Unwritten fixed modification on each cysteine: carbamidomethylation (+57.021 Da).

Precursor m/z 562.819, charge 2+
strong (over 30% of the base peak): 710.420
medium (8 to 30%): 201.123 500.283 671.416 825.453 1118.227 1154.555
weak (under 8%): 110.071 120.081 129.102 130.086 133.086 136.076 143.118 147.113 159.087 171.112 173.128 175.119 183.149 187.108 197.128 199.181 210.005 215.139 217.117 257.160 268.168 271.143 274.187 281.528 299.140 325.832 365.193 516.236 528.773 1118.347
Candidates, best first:
* SLVDPLPEVR, probability 99%
Modified residues: none
Theoretical neutral mass: 1123.6237 Da
Matched intensity: 57%
Cleavages seen: 6 of 9
Protein: TOG domain-containing protein (CHLRE_01g015600v5, A0A2K3E5R0)
Residues the ladder does not order: S1-L2, P5-L6, P7-E8
Marked peaks: 710.420: y6 | 825.453: y7 | 500.283: y4 | 201.123: b2 | 175.119: y1 | 173.128: a2 | 274.187: y2 | 257.160: y2-NH3

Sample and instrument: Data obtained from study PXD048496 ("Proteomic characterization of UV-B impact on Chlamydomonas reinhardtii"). The sample derives from Chlamydomonas reinhardtii. Recorded for this sample: material: cells, membrane-enriched pellet; treatment: control (UV-B blocked); time: 16 h; medium: High Salt Medium. The protease here was trypsin. Mass spectrometer used: Q Exactive HF.